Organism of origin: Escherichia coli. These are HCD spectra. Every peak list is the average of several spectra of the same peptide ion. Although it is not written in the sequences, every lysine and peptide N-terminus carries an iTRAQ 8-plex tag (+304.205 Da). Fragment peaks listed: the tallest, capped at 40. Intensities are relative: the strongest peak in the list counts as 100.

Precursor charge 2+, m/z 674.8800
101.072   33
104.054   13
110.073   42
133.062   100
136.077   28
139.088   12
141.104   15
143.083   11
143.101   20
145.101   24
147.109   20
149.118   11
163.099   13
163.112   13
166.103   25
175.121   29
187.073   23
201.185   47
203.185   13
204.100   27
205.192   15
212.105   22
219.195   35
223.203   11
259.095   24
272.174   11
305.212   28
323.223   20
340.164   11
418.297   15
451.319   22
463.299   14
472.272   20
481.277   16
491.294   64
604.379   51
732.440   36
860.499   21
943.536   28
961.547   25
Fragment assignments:
133.06: y1
491.29: b1
604.38: b2
732.44: b3
101.07: imm Q
305.21: cleaved tag
943.54: b5-H2O
204.10: y2
961.55: b5
187.07: y2-NH3
860.50: b4
463.30: a1
Top candidate: WIQQTIAAN, 99%
Modified residues: only the fixed ones
Calculated monoisotopic mass: 1347.7454 Da
Bond coverage: 7 of 8